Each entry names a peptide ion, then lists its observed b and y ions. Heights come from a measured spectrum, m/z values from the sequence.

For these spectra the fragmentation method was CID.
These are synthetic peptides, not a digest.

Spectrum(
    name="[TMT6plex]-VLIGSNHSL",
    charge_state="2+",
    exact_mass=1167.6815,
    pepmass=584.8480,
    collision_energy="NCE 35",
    ms2=[(219.134, 3, "y2"), (329.239, 6, "b1"), (356.193, 7, "y3"), (442.323, 7, "b2"), (470.236, 3, "y4"), (475.785, 59, "b7^2"), (519.301, 100, "b8^2"), (555.407, 12, "b3"), (557.268, 10, "y5"), (612.428, 5, "b4"), (614.289, 6, "y6"), (699.460, 9, "b5"), (727.373, 3, "y7"), (813.503, 56, "b6"), (840.457, 4, "y8"), (950.562, 6, "b7")]
)

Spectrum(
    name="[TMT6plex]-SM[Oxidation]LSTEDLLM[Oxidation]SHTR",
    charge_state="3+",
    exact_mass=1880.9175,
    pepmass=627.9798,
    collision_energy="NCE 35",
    ms2=[(276.167, 25, "y2"), (324.150, 17, "y5^2"), (380.692, 17, "y6^2"), (413.226, 25, "y3"), (437.234, 42, "y7^2"), (464.238, 17, "b2"), (494.748, 17, "y8^2"), (500.258, 83, "y4"), (577.322, 58, "b3"), (609.793, 25, "y10^2"), (647.293, 92, "y5"), (664.354, 33, "b4"), (760.377, 75, "y6"), (765.401, 25, "b5"), (803.886, 8, "b12^2"), (854.410, 33, "b13^2"), (873.461, 17, "y7"), (894.444, 17, "b6"), (988.488, 25, "y8"), (1009.471, 100, "b7"), (1122.555, 33, "b8"), (1235.639, 8, "b9")]
)

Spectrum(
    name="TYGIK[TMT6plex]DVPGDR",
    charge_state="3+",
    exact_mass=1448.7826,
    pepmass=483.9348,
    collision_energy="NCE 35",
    ms2=[(175.119, 5, "y1"), (222.614, 2, "y4^2"), (265.118, 8, "b2"), (322.140, 3, "b3"), (347.167, 1, "y3"), (396.744, 9, "b5^2"), (435.224, 5, "b4"), (444.220, 100, "y4"), (454.258, 9, "b6^2"), (503.792, 59, "b7^2"), (508.290, 29, "y7^2"), (543.289, 5, "y5"), (552.319, 1, "b8^2"), (564.832, 4, "y8^2"), (593.343, 53, "y9^2"), (638.343, 7, "b10^2"), (658.315, 10, "y6"), (1006.577, 1, "b7")]
)

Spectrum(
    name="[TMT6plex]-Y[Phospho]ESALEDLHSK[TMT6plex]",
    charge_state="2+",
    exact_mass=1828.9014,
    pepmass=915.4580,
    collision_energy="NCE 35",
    ms2=[(376.276, 34, "y1"), (463.308, 28, "y2"), (473.200, 16, "b1"), (479.264, 2, "y6^2"), (600.367, 40, "y3"), (602.242, 20, "b2"), (614.840, 2, "y9^2"), (679.362, 4, "y10^2"), (684.308, 6, "b9^2"), (689.274, 7, "b3"), (713.451, 100, "y4"), (727.824, 7, "b10^2"), (760.312, 19, "b4"), (828.478, 51, "y5"), (873.396, 40, "b5"), (957.520, 14, "y6"), (1002.438, 28, "b6"), (1070.604, 14, "y7"), (1117.465, 93, "b7"), (1141.641, 8, "y8"), (1228.673, 12, "y9"), (1230.549, 21, "b8"), (1357.716, 8, "y10"), (1367.608, 17, "b9"), (1454.640, 9, "b10")]
)

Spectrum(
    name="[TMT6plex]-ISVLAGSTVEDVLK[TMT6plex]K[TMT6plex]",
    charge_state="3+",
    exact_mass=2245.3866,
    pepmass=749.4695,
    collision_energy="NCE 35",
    ms2=[(343.254, 26, "b1"), (367.270, 10, "y2^2"), (376.276, 71, "y1"), (423.812, 12, "y3^2"), (430.286, 12, "b2"), (473.347, 100, "y4^2"), (529.355, 21, "b3"), (530.860, 33, "y5^2"), (595.381, 17, "y6^2"), (642.439, 36, "b4"), (644.916, 21, "y7^2"), (695.440, 21, "y8^2"), (713.476, 43, "b5"), (733.534, 52, "y2"), (738.956, 21, "y9^2"), (767.466, 31, "y10^2"), (770.497, 19, "b6"), (802.985, 29, "y11^2"), (846.618, 31, "y3"), (857.529, 17, "b7"), (859.527, 45, "y12^2"), (909.061, 14, "y13^2"), (936.066, 43, "b14^2"), (945.686, 24, "y4"), (952.577, 62, "y14^2"), (958.577, 14, "b8"), (1057.646, 5, "b9"), (1060.713, 12, "y5"), (1186.688, 7, "b10"), (1189.756, 10, "y6"), (1288.824, 5, "y7"), (1301.715, 19, "b11"), (1533.925, 2, "y10")]
)

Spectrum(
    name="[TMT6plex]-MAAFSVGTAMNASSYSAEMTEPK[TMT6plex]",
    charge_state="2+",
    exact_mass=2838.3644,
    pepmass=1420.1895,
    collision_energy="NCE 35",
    ms2=[(432.248, 10, "b2"), (473.328, 65, "y2"), (503.285, 32, "b3"), (602.371, 7, "y3"), (650.353, 22, "b4"), (703.419, 18, "y4"), (729.853, 1, "y11^2"), (737.385, 30, "b5"), (822.393, 2, "y13^2"), (834.459, 21, "y5"), (836.454, 37, "b6"), (887.913, 4, "y14^2"), (893.475, 20, "b7"), (963.502, 15, "y6"), (973.956, 4, "y16^2"), (994.523, 9, "b8"), (1034.539, 13, "y7"), (1065.560, 31, "b9"), (1121.571, 38, "y8"), (1169.051, 7, "y20^2"), (1196.600, 42, "b10"), (1204.569, 8, "y21^2"), (1284.634, 24, "y9"), (1310.643, 47, "b11"), (1371.666, 100, "y10"), (1381.681, 37, "b12"), (1458.698, 27, "y11"), (1468.713, 9, "b13"), (1529.735, 20, "y12"), (1555.745, 3, "b14"), (1643.778, 8, "y13"), (1718.808, 8, "b15"), (1774.819, 33, "y14"), (1805.840, 7, "b16"), (1845.856, 9, "y15"), (1876.877, 4, "b17"), (1946.904, 5, "y16")]
)

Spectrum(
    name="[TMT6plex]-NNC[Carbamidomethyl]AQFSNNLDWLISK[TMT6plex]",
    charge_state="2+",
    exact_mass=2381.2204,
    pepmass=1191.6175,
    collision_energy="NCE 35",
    ms2=[(344.213, 1, "b1"), (376.276, 10, "y1"), (458.256, 4, "b2"), (463.308, 31, "y2"), (576.392, 24, "y3"), (618.287, 12, "b3"), (689.476, 30, "y4"), (709.896, 1, "y10^2"), (783.430, 1, "y11^2"), (817.382, 37, "b5"), (875.555, 100, "y5"), (882.978, 2, "y13^2"), (962.993, 2, "y14^2"), (964.451, 27, "b6"), (990.582, 25, "y6"), (1051.483, 13, "b7"), (1103.666, 12, "y7"), (1165.526, 15, "b8"), (1217.709, 9, "y8"), (1279.569, 13, "b9"), (1331.752, 12, "y9"), (1392.653, 14, "b10"), (1418.784, 23, "y10"), (1507.680, 78, "b11"), (1565.853, 17, "y11"), (1693.911, 15, "y12"), (1764.948, 6, "y13"), (1806.843, 17, "b13"), (1919.927, 15, "b14"), (1924.979, 3, "y14")]
)

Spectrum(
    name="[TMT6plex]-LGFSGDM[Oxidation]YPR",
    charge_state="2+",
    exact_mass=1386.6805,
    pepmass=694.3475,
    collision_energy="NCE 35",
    ms2=[(343.254, 7, "b1"), (582.270, 43, "y4"), (806.425, 100, "b6"), (1045.441, 7, "y9"), (1116.523, 7, "b8")]
)